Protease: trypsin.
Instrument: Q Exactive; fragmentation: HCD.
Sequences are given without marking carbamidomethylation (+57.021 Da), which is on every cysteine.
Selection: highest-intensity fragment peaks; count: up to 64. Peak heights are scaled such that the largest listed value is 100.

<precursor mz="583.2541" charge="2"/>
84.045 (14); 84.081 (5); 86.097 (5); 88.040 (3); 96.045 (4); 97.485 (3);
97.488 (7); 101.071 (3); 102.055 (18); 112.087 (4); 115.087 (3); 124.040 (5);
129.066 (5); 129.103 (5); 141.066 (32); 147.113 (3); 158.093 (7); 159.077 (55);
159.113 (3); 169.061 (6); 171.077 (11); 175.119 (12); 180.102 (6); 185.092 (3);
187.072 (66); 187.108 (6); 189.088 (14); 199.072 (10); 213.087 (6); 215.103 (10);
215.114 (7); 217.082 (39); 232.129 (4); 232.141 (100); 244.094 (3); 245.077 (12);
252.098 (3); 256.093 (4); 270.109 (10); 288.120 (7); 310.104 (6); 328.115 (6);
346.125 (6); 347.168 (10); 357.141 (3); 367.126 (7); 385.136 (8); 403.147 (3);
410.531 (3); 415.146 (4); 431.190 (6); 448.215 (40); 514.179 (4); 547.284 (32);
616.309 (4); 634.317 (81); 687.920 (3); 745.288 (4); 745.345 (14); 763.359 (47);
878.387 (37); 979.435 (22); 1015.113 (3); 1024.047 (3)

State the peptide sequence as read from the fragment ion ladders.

Neutral precursor mass: 1164.494 Da, from m/z 583.2541 at charge 2+.

y ladder (C-terminus first), start = water + proton (19.018):
y1 175.119: +156.101 = R
y2 232.141: +57.022 = G
y3 347.168: +115.027 = D
y4 448.215: +101.047 = T
y5 547.284: +99.069 = V
y6 634.317: +87.033 = S
y7 763.359: +129.042 = E
y8 878.387: +115.028 = D
y9 979.435: +101.048 = T
Final y -> MH+: 186.07 = perhaps W, or A + D, or E + G (order unknown)

With a proton (1.007) as the starting point, the b ladder from the N-terminus reads:
b(n) 187.072: +186.065 = perhaps W, or A + D, or E + G (order unknown)
b(n) 288.120: +101.048 = T
b(n) 403.147: +115.027 = D

From these steps alone: (186.065 Da)TDESVTDGR.

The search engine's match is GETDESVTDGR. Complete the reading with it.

186.065 = GE (calculated 186.064)
Peptide mass: 1164.489 Da (calculated).

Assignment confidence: 99%
Fragment annotation:
mz,ion
232.141,y2
634.317,y6
187.072,b2
159.077,a2
763.359,y7
448.215,y4
217.082,int. TD
878.387,y8
547.284,y5
979.435,y9
102.055,Imm-E
189.088,int. TD-CO
84.045,Imm-E-H2O
745.345,y7-H2O
245.077,int. DE
175.119,y1
270.109,b3-H2O
347.168,y3
199.072,int. TD-H2O
385.136,b4-H2O
215.114,y2-NH3
158.093,y1-NH3
288.120,b3
187.108,int. SV
346.125,int. ETD
328.115,int. ETD-H2O
431.190,y4-NH3
169.061,b2-H2O
616.309,y6-H2O
112.087,Imm-R-NH3
514.179,b5-H2O
88.040,Imm-D
403.147,b4
159.113,int. SV-CO